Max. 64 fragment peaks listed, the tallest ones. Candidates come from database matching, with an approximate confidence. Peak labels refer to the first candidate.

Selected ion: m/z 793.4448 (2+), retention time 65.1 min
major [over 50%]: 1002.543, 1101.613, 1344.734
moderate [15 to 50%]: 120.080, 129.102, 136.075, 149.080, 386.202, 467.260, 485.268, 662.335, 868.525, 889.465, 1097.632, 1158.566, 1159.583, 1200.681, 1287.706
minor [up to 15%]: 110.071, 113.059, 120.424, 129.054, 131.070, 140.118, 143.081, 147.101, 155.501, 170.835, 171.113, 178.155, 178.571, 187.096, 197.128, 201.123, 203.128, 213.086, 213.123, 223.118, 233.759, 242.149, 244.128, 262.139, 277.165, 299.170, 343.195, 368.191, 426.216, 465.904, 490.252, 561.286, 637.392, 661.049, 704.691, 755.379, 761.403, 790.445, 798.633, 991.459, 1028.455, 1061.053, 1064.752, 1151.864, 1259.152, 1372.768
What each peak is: 143.081 = b2 | 171.113 = internal-AV | 201.123 = internal-VT | 242.149 = b3 | 244.128 = y2-H2O | 262.139 = y2 | 299.170 = b4 | 343.195 = internal-VGSV | 368.191 = b5-H2O | 386.202 = b5 | 467.260 = b6-H2O | 485.268 = b6 | 490.252 = y4 | 561.286 = y5 | 662.335 = y6 | 761.403 = y7 | 889.465 = y8 | 1002.543 = y9 | 1101.613 = y10 | 1200.681 = y11 | 1287.706 = y12 | 1344.734 = y13
Best candidate: AAVGSVVLQVTALDKD
Confidence: near certain, 99%
Mods: none
Monoisotopic mass: 1584.8723 Da
Precursor mass error: +1.7 ppm
Share of listed intensity explained: 53%
Bond coverage: 12 of 15
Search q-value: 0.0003
Protein: FAT atypical cadherin 1 (FAT1, A0A3Q1M5W5)
Position in protein: 1575-1590
Protein's organism: Bos taurus
Order not fixed by the main ion series: L13-D14, K15-D16

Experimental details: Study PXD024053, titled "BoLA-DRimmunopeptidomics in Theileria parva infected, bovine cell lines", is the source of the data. The sample analysed here came from Bos taurus. Protease digestion: not performed.